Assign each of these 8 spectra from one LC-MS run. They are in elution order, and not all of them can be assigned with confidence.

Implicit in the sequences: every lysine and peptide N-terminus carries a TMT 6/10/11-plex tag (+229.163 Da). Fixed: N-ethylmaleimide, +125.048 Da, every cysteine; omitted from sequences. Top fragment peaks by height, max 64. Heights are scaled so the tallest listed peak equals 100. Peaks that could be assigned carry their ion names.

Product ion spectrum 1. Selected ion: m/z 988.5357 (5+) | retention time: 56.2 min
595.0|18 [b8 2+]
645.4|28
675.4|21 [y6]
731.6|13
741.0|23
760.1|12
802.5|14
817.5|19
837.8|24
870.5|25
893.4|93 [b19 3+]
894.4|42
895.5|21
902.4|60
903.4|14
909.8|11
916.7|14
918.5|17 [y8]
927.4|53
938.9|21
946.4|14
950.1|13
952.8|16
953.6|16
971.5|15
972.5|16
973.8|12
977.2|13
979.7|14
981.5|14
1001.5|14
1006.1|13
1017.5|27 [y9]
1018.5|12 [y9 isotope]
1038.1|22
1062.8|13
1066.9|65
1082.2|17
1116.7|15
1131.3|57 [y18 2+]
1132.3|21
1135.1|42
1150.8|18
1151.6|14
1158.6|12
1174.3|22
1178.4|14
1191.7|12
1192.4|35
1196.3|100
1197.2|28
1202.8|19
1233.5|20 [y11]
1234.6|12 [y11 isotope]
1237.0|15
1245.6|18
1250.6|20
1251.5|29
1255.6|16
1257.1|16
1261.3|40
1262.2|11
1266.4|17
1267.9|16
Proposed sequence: GDSPASSKPVSINYKTEIDKPSQMQVTDVQDNSISVR selected as M+1 (low); alternatively GDSPASSKPVSINYKTEIDKPSQMQ(deam)VTDVQDNSISVR (very low); alternatively GDSPASSKPVSINYKTEIDKPSQ(deam)MQVTDVQDNSISVR (very low)

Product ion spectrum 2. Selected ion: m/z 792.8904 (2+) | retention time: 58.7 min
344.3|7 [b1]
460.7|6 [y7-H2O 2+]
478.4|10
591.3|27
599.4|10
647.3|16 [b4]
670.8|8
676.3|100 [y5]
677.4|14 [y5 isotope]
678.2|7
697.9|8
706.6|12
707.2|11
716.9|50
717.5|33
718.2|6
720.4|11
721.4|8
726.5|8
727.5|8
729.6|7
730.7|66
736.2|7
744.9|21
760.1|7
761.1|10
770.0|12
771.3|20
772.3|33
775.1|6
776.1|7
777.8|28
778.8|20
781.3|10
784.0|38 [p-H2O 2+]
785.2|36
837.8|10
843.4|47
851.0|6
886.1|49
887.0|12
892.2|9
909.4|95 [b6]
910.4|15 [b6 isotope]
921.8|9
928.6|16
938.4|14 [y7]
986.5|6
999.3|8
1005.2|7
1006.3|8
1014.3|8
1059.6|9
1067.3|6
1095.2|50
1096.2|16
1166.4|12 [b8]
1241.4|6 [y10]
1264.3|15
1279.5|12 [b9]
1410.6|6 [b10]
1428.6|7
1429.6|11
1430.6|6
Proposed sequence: NSSQ(deam)FDWALMR (high)

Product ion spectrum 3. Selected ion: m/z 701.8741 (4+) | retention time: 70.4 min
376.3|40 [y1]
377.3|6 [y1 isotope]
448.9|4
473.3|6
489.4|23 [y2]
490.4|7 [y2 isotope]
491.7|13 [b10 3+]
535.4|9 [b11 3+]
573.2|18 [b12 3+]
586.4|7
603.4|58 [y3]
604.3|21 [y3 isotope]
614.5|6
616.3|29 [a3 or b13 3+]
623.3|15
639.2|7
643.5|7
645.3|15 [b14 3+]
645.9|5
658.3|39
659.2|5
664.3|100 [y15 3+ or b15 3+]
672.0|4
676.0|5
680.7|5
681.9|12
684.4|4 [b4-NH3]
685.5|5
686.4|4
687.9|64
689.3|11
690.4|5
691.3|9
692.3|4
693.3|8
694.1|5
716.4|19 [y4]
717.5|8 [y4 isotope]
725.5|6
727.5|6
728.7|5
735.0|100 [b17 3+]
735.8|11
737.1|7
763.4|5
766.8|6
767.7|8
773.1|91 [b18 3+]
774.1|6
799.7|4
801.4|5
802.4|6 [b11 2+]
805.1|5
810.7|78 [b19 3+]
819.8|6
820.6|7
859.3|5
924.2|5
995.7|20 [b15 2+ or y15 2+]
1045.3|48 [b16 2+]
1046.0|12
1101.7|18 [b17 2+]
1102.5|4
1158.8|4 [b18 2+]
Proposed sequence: T(fo)REGNDLYHEMIESGVINLK (very low); alternatively TREGNDLYHEMIES(fo)GVINLK (very low)

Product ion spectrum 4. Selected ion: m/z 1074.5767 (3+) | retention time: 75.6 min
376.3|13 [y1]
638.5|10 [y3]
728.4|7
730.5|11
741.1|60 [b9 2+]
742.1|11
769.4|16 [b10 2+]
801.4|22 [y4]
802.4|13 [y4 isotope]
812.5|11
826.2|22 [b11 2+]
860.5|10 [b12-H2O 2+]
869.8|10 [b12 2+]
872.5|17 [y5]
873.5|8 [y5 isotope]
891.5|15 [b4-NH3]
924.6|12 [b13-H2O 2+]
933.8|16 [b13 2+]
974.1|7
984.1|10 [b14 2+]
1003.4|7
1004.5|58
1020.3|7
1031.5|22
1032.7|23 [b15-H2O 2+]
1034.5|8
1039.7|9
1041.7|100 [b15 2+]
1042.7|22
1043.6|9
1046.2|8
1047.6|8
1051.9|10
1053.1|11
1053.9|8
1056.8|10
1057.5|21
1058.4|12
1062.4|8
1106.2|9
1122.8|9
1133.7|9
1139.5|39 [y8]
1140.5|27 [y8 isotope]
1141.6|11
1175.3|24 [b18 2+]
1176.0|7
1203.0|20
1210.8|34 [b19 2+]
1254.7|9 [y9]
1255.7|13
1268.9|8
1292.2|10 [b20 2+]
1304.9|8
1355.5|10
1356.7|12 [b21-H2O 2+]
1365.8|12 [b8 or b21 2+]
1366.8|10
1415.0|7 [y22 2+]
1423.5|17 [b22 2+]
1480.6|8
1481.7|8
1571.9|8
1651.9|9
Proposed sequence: YKGTTQEVDGLSQTDGPLAYFDK selected as M+1 (high)

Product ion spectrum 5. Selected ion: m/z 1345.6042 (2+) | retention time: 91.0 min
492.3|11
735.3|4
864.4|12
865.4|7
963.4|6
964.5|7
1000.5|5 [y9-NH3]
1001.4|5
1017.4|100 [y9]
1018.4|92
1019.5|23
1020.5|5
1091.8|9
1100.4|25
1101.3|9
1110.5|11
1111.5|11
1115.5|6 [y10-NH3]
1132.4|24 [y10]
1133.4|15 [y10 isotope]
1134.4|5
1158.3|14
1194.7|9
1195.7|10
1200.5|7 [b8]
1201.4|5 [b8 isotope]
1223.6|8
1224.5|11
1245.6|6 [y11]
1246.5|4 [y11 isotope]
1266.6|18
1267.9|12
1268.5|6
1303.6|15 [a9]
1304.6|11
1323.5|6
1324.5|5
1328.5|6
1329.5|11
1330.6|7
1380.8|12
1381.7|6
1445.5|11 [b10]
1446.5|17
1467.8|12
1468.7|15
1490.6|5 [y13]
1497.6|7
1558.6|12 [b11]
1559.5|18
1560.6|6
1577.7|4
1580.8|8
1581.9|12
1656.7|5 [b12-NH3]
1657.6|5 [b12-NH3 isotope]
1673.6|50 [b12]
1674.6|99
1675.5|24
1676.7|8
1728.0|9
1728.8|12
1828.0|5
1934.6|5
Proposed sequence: EGICGSCAMNIN(deam)GGNTLACTR (low)

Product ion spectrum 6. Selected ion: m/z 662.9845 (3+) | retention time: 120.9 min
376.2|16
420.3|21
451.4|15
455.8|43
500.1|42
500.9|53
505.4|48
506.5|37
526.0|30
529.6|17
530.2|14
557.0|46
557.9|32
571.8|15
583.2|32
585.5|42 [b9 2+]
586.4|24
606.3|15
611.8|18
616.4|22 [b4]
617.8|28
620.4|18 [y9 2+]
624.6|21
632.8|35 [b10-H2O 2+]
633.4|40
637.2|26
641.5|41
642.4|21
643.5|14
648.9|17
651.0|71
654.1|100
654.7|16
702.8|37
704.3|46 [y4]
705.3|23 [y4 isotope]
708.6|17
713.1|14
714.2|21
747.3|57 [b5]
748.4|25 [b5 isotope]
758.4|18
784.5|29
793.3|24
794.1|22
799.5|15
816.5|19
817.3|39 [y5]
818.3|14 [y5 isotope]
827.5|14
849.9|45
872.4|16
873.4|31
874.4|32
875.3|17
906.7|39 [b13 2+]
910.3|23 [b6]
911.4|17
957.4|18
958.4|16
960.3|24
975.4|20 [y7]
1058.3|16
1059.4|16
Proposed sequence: GTDIMYTGTLDCWR selected as M+1 (high)

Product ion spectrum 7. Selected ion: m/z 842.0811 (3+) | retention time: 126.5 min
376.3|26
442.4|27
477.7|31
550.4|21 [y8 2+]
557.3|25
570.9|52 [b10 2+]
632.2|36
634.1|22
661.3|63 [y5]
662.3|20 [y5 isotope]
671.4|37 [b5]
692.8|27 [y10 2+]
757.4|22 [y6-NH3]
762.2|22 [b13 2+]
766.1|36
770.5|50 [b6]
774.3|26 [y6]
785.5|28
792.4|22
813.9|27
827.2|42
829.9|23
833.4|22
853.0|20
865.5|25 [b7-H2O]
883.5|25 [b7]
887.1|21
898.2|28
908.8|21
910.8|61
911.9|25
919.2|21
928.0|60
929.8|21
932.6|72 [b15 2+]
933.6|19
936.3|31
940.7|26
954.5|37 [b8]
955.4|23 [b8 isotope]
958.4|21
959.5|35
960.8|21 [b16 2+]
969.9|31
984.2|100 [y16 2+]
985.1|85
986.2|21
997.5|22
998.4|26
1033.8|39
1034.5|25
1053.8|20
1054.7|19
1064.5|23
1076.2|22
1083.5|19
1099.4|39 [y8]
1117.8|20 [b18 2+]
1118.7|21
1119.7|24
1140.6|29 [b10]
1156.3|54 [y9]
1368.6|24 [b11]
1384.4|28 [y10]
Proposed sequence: DVGGIVLAN(deam)ACGPCIGQWDR (fairly high)

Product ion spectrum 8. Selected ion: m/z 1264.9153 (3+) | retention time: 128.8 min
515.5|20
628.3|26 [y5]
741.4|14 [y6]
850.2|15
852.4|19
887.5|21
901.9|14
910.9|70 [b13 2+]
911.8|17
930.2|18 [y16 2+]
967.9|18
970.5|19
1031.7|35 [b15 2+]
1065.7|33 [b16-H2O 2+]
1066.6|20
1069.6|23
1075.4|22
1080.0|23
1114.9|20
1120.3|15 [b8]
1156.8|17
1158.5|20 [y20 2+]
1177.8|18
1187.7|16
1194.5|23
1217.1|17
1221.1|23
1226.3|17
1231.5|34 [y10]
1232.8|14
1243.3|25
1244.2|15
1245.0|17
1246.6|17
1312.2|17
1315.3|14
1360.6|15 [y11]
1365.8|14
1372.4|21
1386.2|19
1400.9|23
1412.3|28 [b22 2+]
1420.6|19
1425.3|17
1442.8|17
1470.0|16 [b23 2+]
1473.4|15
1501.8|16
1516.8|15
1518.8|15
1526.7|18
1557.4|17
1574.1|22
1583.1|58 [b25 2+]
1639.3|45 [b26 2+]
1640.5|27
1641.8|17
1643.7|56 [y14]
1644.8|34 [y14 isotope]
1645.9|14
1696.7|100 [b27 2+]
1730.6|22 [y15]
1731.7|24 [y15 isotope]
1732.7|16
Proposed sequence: HDDSSDSFCEIDDIQSPDAEYVDLLLNPER selected as M+1 (low); alternatively HDDSSDSFCEIDDIQ(deam)SPDAEYVDLLLNPER (low)

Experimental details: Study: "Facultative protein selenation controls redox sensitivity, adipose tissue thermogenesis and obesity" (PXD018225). organism=Mus musculus. For digestion, trypsin was used. Instrument: LTQ Orbitrap Velos (fragmentation by CID). Fragments were measured at unit resolution, so match them within 0.5 m/z.